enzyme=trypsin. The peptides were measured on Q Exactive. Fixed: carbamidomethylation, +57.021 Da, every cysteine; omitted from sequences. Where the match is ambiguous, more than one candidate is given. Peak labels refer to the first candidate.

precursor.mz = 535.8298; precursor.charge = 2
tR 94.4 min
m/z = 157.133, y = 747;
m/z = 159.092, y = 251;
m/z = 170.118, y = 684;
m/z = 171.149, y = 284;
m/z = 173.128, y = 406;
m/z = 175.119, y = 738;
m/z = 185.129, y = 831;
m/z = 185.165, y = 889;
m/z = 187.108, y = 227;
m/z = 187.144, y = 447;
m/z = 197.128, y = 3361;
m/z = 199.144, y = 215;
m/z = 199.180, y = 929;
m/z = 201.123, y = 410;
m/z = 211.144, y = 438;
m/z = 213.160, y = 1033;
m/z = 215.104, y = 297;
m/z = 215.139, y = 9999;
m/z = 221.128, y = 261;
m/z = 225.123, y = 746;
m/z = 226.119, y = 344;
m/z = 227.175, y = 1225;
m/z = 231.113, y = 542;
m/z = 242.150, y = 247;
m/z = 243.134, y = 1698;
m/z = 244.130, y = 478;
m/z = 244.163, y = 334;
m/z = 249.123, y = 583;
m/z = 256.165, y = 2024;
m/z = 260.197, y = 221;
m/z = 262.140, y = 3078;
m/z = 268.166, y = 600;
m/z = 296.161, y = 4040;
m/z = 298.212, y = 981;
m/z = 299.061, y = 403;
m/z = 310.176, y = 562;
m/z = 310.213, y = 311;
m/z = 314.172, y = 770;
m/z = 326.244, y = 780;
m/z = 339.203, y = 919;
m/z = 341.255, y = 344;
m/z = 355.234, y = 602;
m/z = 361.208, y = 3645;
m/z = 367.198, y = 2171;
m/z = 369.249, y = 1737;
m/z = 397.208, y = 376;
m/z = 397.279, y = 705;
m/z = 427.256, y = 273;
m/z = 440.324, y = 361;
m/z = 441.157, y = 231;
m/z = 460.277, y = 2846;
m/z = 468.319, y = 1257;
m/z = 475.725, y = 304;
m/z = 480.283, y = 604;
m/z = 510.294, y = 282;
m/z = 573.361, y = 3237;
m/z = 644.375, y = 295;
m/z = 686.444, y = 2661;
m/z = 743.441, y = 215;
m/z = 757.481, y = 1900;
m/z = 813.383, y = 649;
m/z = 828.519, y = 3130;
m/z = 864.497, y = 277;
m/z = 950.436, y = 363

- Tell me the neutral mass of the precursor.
  The m/z less the proton mass (1.00728), all multiplied by 2, is 1069.645 Da.

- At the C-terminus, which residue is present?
  Lysine, symbol K.

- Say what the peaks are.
  262.140: y2+ +DK; 361.208: y3+ +V; 460.277: y4+ +V; 573.361: y5+ +L; 686.444: y6+ +L; 757.481: y7+ +A; 828.519: y8+ +A; 243.134: b2+ +EI; 314.172: b3+ +A; 244.130: y2-H2O+; 225.123: b2-H2O+; 296.161: b3-H2O+; 367.198: b4-H2O+; 480.283: b5-H2O+; 215.139: a2+; 157.133: int IA-CO; 171.149: int VV-CO; 185.129: int IA; 185.165: int LV-CO; 187.108: int VD-CO; 199.144: int VV; 199.180: int LL-CO; 213.160: int LV; 215.104: int VD; 227.175: int LL; 256.165: int IAA; 298.212: int ALL; 326.244: int LLV; 369.249: int IAAL; 397.279: int ALLV; 427.256: int LVVD

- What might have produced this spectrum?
  EIAALLVVDK 0.99

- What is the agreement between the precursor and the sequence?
  Expected m/z 535.8264; deviation +6.3 ppm.